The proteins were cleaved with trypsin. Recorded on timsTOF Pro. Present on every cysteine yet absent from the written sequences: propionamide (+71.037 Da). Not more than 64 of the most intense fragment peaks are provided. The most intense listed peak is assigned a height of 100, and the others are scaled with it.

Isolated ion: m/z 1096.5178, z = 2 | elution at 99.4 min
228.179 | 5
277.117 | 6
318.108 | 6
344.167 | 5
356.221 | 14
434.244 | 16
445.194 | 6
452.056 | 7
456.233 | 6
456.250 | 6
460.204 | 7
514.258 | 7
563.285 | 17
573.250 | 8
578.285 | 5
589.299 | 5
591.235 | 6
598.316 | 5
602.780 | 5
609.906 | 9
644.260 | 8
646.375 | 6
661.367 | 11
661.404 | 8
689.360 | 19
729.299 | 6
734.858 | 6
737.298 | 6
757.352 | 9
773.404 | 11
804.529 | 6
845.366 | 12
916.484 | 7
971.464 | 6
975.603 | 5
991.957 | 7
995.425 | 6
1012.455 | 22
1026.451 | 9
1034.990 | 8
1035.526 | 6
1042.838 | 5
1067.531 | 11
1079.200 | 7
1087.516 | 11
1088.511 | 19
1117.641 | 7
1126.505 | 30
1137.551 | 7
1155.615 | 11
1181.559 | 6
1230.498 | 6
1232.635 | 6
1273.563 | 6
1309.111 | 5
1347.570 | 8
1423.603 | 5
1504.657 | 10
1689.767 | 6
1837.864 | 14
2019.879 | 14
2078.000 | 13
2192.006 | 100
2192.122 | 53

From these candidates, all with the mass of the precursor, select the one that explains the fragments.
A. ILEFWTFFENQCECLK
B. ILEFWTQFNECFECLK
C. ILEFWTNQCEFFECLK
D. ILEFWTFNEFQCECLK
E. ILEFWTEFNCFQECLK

E = ILEFWTEFNCFQECLK. b and y ion matches: 6 for A, 6 for B, 6 for C, 7 for D and 9 for E.

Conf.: 99%
Labelled peaks: 356.221 [b3]; 434.244 [y3]; 563.285 [y4]; 661.367 [a5]; 689.360 [b5]; 845.366 [y12 2+]; 995.425 [y7-NH3]; 1012.455 [y7]; 1087.516 [p-H2O 2+]; 1126.505 [y8]; 1273.563 [y9]; 1689.767 [y12]; 2192.006 [p]